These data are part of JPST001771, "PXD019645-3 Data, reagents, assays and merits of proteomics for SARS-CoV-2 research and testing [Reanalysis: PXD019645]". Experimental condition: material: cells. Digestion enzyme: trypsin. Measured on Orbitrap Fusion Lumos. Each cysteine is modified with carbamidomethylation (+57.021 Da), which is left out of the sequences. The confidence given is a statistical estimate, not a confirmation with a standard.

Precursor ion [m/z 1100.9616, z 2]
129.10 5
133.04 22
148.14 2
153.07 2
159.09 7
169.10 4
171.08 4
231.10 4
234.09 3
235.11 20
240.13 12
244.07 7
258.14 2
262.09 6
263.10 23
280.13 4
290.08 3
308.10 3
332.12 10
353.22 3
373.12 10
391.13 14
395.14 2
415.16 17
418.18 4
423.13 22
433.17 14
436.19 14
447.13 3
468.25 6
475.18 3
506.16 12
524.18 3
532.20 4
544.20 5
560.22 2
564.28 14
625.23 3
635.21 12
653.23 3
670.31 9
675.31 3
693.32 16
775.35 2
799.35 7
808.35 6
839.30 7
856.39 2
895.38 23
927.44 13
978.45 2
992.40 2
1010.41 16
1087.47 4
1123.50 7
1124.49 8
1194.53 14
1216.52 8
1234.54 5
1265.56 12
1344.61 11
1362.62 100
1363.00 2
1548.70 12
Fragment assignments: y1-H2O at 129.10, imm(C(cam)) at 133.04, imm(W) at 159.09, internal PA at 169.10, internal TE at 231.10, internal CT-CO at 234.09, a2 at 235.11, internal PAA at 240.13, internal CT-H2O at 244.07, y2-H2O at 258.14, internal CT at 262.09, b2 at 263.10, internal CE at 290.08, internal FC at 308.10, internal PAAL at 353.22, internal CTE-H2O at 373.12, internal CTE at 391.13, a3 at 395.14, y3-H2O at 418.18, b3 at 423.13, y3 at 436.19, internal DSDE at 447.13, internal PAALD at 468.25, b4-H2O at 506.16, b4 at 524.18, y4 at 564.28, a5 at 625.23, b5-H2O at 635.21, b5 at 653.23, y5-H2O at 675.31, y5 at 693.32, y6 at 808.35, b6 at 839.30, y7 at 895.38, y8-H2O at 992.40, y8 at 1010.41, y9 at 1123.50, y10 at 1194.53, y11 at 1265.56, y12-H2O at 1344.61, y12 at 1362.62, y13 at 1548.70
Candidate sequences:
- DFCTEWPAALDSDEKCEK (99%)
Modified residues: only the fixed ones
Formula: C93H137N23O35S2
Precursor error: -0.1 ppm
Explained intensity: 78%
Residues the ladder does not order: D1-F2, C16-K18